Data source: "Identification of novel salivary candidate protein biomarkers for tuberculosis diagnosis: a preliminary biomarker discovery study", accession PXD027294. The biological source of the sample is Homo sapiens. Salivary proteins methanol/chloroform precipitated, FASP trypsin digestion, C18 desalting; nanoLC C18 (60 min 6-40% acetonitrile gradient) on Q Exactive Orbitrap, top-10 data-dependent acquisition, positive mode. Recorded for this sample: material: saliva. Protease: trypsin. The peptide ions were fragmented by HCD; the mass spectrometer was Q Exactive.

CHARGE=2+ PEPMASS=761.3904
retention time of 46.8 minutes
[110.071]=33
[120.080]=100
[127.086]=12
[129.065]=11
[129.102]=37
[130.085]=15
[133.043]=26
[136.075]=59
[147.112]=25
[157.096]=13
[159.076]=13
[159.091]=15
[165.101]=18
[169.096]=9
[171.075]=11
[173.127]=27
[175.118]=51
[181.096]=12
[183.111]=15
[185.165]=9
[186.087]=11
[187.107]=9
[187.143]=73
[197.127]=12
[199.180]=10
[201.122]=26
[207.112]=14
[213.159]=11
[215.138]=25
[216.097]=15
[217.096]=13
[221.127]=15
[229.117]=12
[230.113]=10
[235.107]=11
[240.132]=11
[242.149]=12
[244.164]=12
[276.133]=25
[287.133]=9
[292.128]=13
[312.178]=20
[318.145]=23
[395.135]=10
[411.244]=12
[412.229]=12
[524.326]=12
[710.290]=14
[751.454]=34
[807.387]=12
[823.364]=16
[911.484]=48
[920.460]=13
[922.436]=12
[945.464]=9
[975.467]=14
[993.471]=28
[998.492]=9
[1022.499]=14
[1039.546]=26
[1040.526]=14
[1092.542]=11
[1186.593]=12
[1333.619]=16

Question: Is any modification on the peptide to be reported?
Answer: Yes, it bears carbamidomethylation on C6.

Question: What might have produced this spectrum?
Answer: FSTFQC[+57.0215]GGILVHR
Match confidence: 90%
Other possibilities: none close

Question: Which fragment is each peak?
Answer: {"175.12": "y1", "312.18": "y2", "411.24": "y3", "524.33": "y4", "751.45": "y7", "911.48": "y8", "1039.55": "y9", "235.11": "b2", "217.10": "b2-H2O", "318.15": "b3-H2O", "207.11": "a2", "110.07": "Imm-H", "120.08": "Imm-F", "133.04": "Imm-C(cam)"}

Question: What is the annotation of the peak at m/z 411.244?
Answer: Peak m/z 411.244 -> y3: the last 3 residues (VHR), charge 1+.

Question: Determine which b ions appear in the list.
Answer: b2.